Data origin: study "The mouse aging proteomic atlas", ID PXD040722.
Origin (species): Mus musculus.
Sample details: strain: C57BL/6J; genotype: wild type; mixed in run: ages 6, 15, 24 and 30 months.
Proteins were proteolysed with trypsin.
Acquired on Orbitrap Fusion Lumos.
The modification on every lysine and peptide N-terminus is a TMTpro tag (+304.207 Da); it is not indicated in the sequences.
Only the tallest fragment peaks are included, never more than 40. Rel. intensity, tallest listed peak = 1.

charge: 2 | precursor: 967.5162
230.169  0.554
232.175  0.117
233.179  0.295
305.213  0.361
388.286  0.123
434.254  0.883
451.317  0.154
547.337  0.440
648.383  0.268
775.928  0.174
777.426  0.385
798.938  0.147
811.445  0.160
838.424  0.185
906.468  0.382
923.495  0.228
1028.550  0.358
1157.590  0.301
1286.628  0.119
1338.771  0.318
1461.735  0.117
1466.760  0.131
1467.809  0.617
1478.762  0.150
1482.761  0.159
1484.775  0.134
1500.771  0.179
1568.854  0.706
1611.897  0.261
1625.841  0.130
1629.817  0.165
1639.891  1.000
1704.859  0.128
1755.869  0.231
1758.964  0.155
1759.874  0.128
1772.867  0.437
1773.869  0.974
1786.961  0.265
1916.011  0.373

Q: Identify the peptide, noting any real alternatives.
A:
#1 ELTEEKETAFE (confidence 0.99)

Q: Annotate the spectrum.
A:
  305.213 cleaved tag
  434.254 b1+
  547.337 b2+
  648.383 b3+
  775.928 b8-H2O++
  777.426 b4+
  811.445 b9-H2O++
  906.468 b5+
  1028.550 y6+
  1157.590 y7+
  1286.628 y8+
  1338.771 b6+
  1467.809 b7+
  1482.761 y10-H2O+
  1500.771 y10+
  1568.854 b8+
  1611.897 a9+
  1639.891 b9+
  1758.964 a10+
  1786.961 b10+

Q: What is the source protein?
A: Malate dehydrogenase, cytoplasmic (Mdh1, P14152), residues 319 to 329.

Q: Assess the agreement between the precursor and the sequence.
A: Expected m/z 967.5161; deviation +0.1 ppm.

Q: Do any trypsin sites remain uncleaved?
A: n = 1; after K6.